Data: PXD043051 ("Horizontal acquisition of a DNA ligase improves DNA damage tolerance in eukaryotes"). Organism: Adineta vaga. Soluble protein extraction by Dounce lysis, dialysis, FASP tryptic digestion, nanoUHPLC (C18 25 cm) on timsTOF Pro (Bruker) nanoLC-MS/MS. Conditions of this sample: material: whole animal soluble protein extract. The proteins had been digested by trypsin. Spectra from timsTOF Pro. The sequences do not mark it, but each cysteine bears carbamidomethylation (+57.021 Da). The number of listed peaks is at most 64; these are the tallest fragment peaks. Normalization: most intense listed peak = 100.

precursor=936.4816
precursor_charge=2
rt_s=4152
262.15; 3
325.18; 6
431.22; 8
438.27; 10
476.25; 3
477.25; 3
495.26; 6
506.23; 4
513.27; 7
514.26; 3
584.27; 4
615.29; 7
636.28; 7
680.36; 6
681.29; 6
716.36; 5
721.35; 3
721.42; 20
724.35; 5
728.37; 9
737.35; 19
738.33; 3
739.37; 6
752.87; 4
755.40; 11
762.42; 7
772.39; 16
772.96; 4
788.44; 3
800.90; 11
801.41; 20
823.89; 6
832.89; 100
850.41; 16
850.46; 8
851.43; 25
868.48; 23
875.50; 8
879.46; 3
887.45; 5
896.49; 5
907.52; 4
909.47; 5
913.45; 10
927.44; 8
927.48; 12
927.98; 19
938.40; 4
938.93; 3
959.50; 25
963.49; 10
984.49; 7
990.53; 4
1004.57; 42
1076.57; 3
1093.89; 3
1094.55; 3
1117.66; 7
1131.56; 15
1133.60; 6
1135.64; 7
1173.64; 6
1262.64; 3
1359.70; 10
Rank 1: VATGPSPEGLLLTCVDSR
Chance of being right: 99%
Next best: none found
Mods: only the fixed ones
Error: +1.5 ppm
Share of listed intensity explained: 32%
Bond coverage: 13 of 17
Precursor neutral mass: 1870.949 Da
Order not fixed by the main ion series: V1-A2, P5-S6, V15-D16, S17-R18
Marked peaks: y16++ (851.43); y15++ isotope (801.41); precursor-NH3++ (927.98); y14++ (772.39); y7 (850.41); precursor-H2O++ (927.48); y15++ (800.90); y8 (963.49); y12 (1359.70); y5 (636.28); b6 (513.27); b12 (1135.64); y10 (1133.60); b6-H2O (495.26); y12++ (680.36); b8 (739.37); b10 (909.47); y2 (262.15); y11 (1262.64); y4 (476.25); y9 (1076.57); b8-H2O (721.35)